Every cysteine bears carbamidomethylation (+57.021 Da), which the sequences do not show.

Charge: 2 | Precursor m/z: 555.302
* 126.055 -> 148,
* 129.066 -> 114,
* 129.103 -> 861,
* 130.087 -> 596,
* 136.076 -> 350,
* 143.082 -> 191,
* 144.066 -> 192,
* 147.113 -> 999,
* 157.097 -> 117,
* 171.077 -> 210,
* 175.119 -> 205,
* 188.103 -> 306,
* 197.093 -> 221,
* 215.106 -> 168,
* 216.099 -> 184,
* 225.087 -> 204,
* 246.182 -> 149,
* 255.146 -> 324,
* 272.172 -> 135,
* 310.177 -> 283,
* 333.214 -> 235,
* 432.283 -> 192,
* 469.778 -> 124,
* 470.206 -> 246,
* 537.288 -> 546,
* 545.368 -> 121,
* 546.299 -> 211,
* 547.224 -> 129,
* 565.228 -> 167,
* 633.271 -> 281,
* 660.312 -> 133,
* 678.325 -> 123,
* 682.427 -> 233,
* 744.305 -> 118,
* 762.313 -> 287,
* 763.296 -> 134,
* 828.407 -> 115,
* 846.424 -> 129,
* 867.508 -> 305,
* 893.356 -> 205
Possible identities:
* (ac)-EAGQHIVSVK (prob. 0.85)
* other (prob. 0.15)
Mods: acetylation on the N-terminus | Chemical formula: C48H80N14O16 | Monoisotopic mass: 1108.5877 Da | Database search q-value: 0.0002
Peaks accounted for:
* 126.055 -> 148 (n/a),
* 129.066 -> 114 (internal-AG),
* 129.103 -> 861 (y1-H2O),
* 130.087 -> 596 (y1-NH3),
* 136.076 -> 350 (n/a),
* 143.082 -> 191 (n/a),
* 144.066 -> 192 (a1),
* 147.113 -> 999 (y1),
* 157.097 -> 117 (n/a),
* 171.077 -> 210 (n/a),
* 175.119 -> 205 (n/a),
* 188.103 -> 306 (n/a),
* 197.093 -> 221 (n/a),
* 215.106 -> 168 (a2),
* 216.099 -> 184 (n/a),
* 225.087 -> 204 (b2-H2O),
* 246.182 -> 149 (y2),
* 255.146 -> 324 (n/a),
* 272.172 -> 135 (n/a),
* 310.177 -> 283 (n/a),
* 333.214 -> 235 (y3),
* 432.283 -> 192 (y4),
* 469.778 -> 124 (y9++),
* 470.206 -> 246 (n/a),
* 537.288 -> 546 (n/a),
* 545.368 -> 121 (y5),
* 546.299 -> 211 (parent-H2O++),
* 547.224 -> 129 (b5-H2O),
* 565.228 -> 167 (n/a),
* 633.271 -> 281 (n/a),
* 660.312 -> 133 (b6-H2O),
* 678.325 -> 123 (b6),
* 682.427 -> 233 (y6),
* 744.305 -> 118 (n/a),
* 762.313 -> 287 (n/a),
* 763.296 -> 134 (n/a),
* 828.407 -> 115 (n/a),
* 846.424 -> 129 (n/a),
* 867.508 -> 305 (y8),
* 893.356 -> 205 (n/a)

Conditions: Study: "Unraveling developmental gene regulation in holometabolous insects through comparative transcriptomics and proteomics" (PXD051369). The sample was sourced from Bombyx mori. Sample details: material: whole animal; time: pupa, day 3 post-pupation; stage: pupa. Enzyme: trypsin. Run on Orbitrap Exploris 480, fragmented with HCD.